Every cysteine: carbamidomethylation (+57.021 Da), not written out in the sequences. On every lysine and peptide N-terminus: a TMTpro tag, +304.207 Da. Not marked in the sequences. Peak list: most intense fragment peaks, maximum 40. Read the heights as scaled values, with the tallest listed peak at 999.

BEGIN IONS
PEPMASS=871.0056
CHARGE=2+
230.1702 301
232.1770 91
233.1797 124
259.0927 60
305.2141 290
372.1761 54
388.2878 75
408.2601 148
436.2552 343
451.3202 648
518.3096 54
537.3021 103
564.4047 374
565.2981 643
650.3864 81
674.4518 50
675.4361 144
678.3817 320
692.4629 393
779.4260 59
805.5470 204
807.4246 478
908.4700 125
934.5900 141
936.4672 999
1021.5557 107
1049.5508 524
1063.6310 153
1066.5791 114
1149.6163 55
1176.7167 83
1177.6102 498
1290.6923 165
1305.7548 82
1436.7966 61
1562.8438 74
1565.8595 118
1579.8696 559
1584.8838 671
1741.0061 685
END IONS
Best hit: MEIQ(+0.98)EIQLK (tentative) / MELQ(+0.98)EIQLK (tentative)
These differ only by I and L, which have the same mass.
Neutral mass: 1739.997 Da
Assignments for the leading candidate: 259.0927 (internal Q(+0.98)E), 305.2141 (tag ion), 372.1761 (internal EIQ(+0.98)), 408.2601 (a1), 436.2552 (b1), 451.3202 (y1), 537.3021 (a2), 564.4047 (y2), 565.2981 (b2), 650.3864 (a3), 674.4518 (y3-H2O), 675.4361 (y3-NH3), 678.3817 (b3), 692.4629 (y3), 779.4260 (a4), 805.5470 (y4), 807.4246 (b4), 908.4700 (a5), 934.5900 (y5), 936.4672 (b5), 1021.5557 (a6), 1049.5508 (b6), 1063.6310 (y6), 1149.6163 (a7), 1176.7167 (y7), 1177.6102 (b7), 1290.6923 (b8), 1305.7548 (y8), 1741.0061 (parent)

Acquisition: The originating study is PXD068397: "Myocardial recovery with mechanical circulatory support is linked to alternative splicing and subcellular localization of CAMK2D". The sample was prepared from Homo sapiens. Proteins were proteolysed with trypsin. Acquisition instrument: Q Exactive HF-X. Peaks come from MaxQuant's processed lists, in which most multiply charged fragments are given as 1+.